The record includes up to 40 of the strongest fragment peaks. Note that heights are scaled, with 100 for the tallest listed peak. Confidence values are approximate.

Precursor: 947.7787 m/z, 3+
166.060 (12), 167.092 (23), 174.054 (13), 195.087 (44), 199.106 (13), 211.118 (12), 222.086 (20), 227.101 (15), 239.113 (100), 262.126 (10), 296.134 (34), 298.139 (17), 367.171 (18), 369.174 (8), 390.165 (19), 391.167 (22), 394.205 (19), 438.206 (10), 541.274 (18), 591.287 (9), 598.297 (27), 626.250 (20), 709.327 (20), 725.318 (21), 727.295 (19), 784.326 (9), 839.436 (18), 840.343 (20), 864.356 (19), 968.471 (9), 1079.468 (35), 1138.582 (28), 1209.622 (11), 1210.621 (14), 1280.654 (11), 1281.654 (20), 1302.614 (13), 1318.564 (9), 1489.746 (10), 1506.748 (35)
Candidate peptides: {"THGAASSDHVDKEPEAAGLELQGFGW[+3.9949]K": "90%"}
PTMs: oxidation to kynurenine on W26
Matched intensity: 68%
Cleavages seen: 15 of 26
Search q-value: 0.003
Protein: Catalase-peroxidase (katG, A5FD11)
Observed mass: 2840.314 Da
Order not shown by the fragments: T1-H2, S6-D8, V10-E13, P14-E15, G18-L19, L21-Q22, G25-K27
Matched peaks: 167.092 [int(HG-CO)], 195.087 [int(HG)], 199.106 [int(EP-CO)], 211.118 [a2], 227.101 [int(EP)], 239.113 [b2], 296.134 [b3], 298.139 [int(PEA)], 367.171 [b4], 369.174 [int(PEAA)], 394.205 [y3], 438.206 [b5], 541.274 [y4], 598.297 [y5], 709.327 [y6-NH3], 727.295 [b8], 839.436 [y7], 864.356 [b9], 968.471 [y8], 1138.582 [y10], 1209.622 [y11], 1210.621 [y11 iso1], 1280.654 [y12], 1318.564 [b13-NH3], 1506.748 [y14]

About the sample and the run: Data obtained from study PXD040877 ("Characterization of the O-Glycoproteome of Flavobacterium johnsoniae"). Organism of origin: Flavobacterium johnsoniae UW101. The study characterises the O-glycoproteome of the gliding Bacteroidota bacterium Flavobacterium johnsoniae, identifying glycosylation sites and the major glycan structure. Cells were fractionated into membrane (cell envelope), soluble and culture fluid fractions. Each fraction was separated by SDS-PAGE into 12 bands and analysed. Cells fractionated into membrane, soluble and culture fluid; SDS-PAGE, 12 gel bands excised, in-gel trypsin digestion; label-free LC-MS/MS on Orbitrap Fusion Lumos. Sample details: strain: UW101; material: soluble fraction; extract: SDS-PAGE gel bands, trypsin digest. Cleaved with trypsin. Spectra were acquired on Orbitrap Fusion Lumos.